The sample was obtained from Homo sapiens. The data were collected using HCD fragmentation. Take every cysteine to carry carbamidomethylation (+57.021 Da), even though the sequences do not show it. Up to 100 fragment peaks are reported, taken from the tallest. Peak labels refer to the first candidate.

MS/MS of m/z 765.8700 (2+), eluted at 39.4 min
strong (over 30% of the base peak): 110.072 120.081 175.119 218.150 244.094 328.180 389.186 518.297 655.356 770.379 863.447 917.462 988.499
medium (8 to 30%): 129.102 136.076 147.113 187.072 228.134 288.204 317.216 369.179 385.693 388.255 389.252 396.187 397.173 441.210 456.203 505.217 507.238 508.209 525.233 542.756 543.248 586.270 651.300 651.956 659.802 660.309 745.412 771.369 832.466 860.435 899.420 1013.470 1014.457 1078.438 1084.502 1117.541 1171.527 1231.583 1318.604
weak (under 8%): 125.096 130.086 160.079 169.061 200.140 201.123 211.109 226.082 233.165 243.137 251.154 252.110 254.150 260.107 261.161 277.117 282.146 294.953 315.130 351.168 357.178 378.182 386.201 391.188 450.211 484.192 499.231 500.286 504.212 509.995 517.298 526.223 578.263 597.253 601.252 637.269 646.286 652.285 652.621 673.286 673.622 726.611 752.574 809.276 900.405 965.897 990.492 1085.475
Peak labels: 147.113 y1; 218.150 y2; 317.216 y3; 388.255 y4; 517.298 y5; 745.412 y7; 860.435 y8; 917.462 y9; 988.499 y10; 1117.541 y11; 1231.583 y12; 187.072 b2; 543.248 b5; 129.102 y1-18; 130.086 y1-17; 200.140 y2-18; 201.123 y2-17; 169.061 b2-18; 282.146 b3-18; 396.187 b4-18; 397.173 b4-17; 525.233 b5-18; 597.253 b6-17; 244.094 internal AGD; 315.130 internal NEA; 357.178 internal LNE
Interpretation: Q(deam)GLNEAGDDLEAVAK (confidence 99%)
Modifications: deamidation on Q1; Elemental formula: C63H103N17O27; Calculated monoisotopic mass: 1529.7209 Da; Precursor error: +2.9 ppm; Matched intensity: 35%; Bonds covered: 12 of 14; Observed mass: 1529.725 Da